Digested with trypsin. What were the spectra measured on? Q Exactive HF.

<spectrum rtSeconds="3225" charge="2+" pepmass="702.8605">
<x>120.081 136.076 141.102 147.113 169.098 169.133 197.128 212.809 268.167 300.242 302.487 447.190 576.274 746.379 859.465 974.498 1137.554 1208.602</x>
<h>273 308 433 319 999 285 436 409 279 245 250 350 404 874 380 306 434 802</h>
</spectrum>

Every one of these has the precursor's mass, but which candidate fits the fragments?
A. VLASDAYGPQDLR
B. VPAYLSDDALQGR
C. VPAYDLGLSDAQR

The answer is C. Totals of matched b and y ions: 0 for A, 6 for B and 8 for C.

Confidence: almost certain, 99%
Matched peaks: 136.076 imm Y, 141.102 internal-PA-CO, 169.098 internal-PA, 169.133 a2, 197.128 b2, 268.167 b3, 447.190 internal-PAYD, 576.274 y5, 746.379 y7, 859.465 y8, 974.498 y9, 1137.554 y10, 1208.602 y11